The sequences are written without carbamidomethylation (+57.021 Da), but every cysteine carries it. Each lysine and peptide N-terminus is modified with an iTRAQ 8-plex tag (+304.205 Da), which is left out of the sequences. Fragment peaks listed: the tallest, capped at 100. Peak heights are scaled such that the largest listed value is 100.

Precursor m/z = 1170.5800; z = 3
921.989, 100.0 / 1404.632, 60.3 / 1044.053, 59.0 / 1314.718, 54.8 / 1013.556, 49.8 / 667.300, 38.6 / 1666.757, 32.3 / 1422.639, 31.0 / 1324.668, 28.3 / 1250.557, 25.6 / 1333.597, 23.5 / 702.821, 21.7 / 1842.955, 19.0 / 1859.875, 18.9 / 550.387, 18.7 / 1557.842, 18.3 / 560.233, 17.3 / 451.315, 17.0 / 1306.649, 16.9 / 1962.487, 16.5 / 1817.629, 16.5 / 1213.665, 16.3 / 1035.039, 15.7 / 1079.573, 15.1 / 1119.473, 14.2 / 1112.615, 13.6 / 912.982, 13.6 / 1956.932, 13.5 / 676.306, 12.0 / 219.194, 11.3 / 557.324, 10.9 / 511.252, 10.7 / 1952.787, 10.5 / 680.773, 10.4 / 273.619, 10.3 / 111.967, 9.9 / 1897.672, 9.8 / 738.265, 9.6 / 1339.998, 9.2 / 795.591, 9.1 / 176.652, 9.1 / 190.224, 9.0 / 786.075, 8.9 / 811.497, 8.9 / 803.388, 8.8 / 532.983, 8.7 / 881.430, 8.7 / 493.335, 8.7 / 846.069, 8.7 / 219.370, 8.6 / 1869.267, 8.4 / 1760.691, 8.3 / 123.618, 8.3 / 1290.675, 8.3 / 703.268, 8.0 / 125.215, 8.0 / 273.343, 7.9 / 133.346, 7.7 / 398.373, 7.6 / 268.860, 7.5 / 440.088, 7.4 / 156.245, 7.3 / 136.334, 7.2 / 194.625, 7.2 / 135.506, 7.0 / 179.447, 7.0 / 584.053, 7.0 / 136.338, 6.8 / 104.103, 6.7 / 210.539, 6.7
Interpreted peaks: -
Best candidate: unknown

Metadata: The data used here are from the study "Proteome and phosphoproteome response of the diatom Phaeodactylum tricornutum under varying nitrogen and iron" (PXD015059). Origin (species): Phaeodactylum tricornutum. Sample details: material: cells; fraction: fraction 2. Instrument used: LTQ Orbitrap Velos.